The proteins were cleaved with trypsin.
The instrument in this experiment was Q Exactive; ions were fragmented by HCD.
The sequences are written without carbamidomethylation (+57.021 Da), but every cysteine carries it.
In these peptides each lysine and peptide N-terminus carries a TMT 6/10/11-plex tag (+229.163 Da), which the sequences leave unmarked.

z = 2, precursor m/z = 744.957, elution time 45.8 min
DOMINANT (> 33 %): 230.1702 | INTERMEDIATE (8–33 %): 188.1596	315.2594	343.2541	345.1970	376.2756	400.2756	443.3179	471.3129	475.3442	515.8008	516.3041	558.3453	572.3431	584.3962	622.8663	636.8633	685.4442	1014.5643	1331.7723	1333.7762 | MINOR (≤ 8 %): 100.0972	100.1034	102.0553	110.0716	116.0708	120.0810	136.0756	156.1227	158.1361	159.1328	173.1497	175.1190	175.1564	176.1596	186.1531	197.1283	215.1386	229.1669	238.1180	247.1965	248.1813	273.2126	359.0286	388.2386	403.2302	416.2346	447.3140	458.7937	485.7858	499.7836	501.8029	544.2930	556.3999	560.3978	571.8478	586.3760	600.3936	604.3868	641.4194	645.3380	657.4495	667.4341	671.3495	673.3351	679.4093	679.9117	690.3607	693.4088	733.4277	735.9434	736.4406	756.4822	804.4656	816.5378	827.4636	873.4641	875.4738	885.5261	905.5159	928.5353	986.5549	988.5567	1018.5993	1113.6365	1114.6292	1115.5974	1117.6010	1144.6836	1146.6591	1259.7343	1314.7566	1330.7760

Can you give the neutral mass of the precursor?
Result 1487.899 Da; calc: (m/z − 1.00728) × 2.

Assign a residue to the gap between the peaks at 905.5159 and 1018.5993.
Spacing 113.0834 -> leucine or isoleucine (L/I), residue mass 113.0841.

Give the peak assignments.
- imm. E, 102.0553
- whole tag, 230.1702
- a1, 315.2594
- b1, 343.2541
- y1, 376.2756
- b2, 400.2756
- a3, 443.3179
- b3, 471.3129
- y2, 475.3442
- a4, 556.3999
- b4, 584.3962
- y3-H2O, 586.3760
- y3, 604.3868
- a5, 657.4495
- b5-H2O, 667.4341
- b5, 685.4442
- y4, 733.4277
- p-H2O++, 735.9434
- p-NH3++, 736.4406
- b6, 756.4822
- y5, 804.4656
- b7, 885.5261
- y6, 905.5159
- b8, 1014.5643
- y7, 1018.5993
- b9, 1113.6365
- y9, 1146.6591

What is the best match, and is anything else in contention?
LGALTAEEVK (99%)